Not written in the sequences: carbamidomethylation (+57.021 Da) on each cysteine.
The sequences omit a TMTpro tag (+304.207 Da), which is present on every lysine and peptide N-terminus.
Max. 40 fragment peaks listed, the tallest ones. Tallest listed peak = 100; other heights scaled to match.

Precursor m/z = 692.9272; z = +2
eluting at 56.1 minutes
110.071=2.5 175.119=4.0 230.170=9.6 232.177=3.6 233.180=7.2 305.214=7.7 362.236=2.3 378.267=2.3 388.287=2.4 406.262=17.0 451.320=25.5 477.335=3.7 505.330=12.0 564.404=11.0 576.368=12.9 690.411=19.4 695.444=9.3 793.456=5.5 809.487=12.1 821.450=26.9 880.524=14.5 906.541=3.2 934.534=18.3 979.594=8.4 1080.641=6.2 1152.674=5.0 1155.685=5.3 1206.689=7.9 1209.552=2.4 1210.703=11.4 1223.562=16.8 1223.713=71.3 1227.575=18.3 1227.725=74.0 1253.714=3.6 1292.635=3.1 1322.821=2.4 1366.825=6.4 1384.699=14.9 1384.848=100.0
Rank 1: TVANMIK (confidence 99%)
Mods: only the fixed ones
Formula: C49[13C]14H111N11[15N]4O16S
Calculated monoisotopic mass: 1383.8405 Da
Share of listed intensity explained: 52%
Cleavages seen: 6 of 6
Precursor neutral mass: 1383.840 Da
Fragment annotation:
ion	m/z
y1	451.320
y2	564.404
y3	695.444
y4	809.487
y5	880.524
y6	979.594
b1	406.262
b2	505.330
b3	576.368
b4	690.411
b5	821.450
b6	934.534
a1	378.267
a2	477.335
a5	793.456
a6	906.541
parent	1384.848
intact tag	305.214

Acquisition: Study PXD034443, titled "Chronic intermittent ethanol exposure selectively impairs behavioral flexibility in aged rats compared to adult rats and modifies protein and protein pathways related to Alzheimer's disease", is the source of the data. This one is from Rattus norvegicus. Peptides were generated by digestion with trypsin. The instrument was Q Exactive HF.